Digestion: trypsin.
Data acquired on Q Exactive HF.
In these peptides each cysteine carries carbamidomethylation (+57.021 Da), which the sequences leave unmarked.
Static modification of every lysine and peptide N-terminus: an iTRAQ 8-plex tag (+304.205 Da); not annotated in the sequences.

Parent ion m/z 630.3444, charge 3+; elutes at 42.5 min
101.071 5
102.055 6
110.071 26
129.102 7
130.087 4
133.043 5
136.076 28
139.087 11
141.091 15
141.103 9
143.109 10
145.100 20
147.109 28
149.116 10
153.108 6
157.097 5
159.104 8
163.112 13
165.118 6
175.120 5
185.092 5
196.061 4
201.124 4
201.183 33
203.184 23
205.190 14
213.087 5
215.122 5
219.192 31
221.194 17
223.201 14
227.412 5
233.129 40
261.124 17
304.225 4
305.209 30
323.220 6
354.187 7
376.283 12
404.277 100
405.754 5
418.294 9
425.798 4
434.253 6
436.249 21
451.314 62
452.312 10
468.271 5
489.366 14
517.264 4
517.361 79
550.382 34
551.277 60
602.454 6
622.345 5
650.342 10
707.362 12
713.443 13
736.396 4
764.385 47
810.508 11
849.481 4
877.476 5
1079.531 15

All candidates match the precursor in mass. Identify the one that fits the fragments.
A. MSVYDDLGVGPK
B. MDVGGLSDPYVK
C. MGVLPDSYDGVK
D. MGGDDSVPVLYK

Answer B: MDVGGLSDPYVK.

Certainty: almost certain, 99%
Explained peaks:
imm(Y)	136.076
whole tag	305.209
y4^2	405.754
b1	436.249
y1	451.314
y2	550.382
b2	551.277
a3	622.345
b3	650.342
b4	707.362
y3	713.443
a5	736.396
b5	764.385
y4	810.508
b6	877.476
b8	1079.531